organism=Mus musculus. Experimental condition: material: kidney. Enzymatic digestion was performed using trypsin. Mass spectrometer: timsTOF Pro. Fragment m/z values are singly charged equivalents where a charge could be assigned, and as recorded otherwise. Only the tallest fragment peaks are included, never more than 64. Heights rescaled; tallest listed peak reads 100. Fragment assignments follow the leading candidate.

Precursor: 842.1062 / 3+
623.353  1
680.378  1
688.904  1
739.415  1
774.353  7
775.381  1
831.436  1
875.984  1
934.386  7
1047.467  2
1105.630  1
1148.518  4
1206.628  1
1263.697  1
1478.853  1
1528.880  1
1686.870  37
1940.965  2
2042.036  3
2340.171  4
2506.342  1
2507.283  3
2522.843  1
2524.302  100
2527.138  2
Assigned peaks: 774.353 -> y6, 934.386 -> y7 +C(cam), 1047.467 -> y8 +L, 1148.518 -> y9 +T, 1940.965 -> y16, 2042.036 -> y17 +T, 2340.171 -> y20 +QGL, 1105.630 -> b10, 1263.697 -> b12 +GT, 688.904 -> b13^2 +L, 739.415 -> b14^2 +T, 875.984 -> b16^2 +LC(cam), 623.353 -> b12-H2O^2, 680.378 -> b13-NH3^2, 2524.302 -> prec
Top hit: LAQGLTHLGK(hib)GTLTLC(cam)PYHSDR
Probability: 0.30
Alternatives: none
Neutral mass: 2523.297 Da